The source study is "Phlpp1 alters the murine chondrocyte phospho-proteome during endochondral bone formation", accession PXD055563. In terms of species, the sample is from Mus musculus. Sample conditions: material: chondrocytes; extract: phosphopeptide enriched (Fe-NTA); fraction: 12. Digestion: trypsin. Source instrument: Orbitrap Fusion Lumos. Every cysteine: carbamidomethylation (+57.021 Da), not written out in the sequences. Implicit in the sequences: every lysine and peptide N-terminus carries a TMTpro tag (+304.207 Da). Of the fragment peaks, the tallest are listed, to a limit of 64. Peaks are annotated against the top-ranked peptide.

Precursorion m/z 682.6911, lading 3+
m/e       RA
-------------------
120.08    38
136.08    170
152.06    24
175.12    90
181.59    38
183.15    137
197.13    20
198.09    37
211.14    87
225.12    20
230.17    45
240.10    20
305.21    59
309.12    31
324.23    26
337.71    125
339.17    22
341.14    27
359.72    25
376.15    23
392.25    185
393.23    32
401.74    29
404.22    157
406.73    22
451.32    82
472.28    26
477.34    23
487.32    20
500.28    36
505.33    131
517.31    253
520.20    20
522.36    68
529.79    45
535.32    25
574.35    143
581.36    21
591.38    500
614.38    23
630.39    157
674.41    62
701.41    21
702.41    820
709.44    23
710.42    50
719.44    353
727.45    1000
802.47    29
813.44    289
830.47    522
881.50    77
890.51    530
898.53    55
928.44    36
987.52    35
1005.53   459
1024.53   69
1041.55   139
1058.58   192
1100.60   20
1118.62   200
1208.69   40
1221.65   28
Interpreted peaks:
m/z 136.08: immonium Y
m/z 175.12: y1
m/z 183.15: int PI-CO
m/z 211.14: int PI
m/z 305.21: intact tag
m/z 324.23: int PIL
m/z 376.15: int DYP
m/z 392.25: b1
m/z 404.22: y4
m/z 477.34: a2
m/z 487.32: b2-H2O
m/z 500.28: y5-NH3
m/z 505.33: b2
m/z 517.31: y5
m/z 574.35: b3-H3PO4
m/z 630.39: y6
m/z 702.41: b4-H3PO4
m/z 709.44: y7-H2O
m/z 710.42: y7-NH3
m/z 727.45: y7
m/z 830.47: b5-H3PO4
m/z 890.51: y8
m/z 928.44: b5
m/z 987.52: y9-H2O
m/z 1005.53: y9
m/z 1058.58: b7-H3PO4
m/z 1100.60: y10-H2O
m/z 1118.62: y10
m/z 1221.65: b8-H3PO4
Top candidate: SLS[+79.9663]QQLDYPILGTAR
Match confidence: confident
Elemental formula: C81[13C]7H146N21[15N]2O30P | Mass error: -0.2 ppm | Matched intensity: 69% | Cleavages seen: 10 of 14 | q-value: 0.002 | Protein: Pro-interleukin-16 (Il16, O54824) | Taxon: Mus musculus | Measured neutral mass: 2045.051 Da | Order not fixed by the main ion series: S3-Q5, G12-A14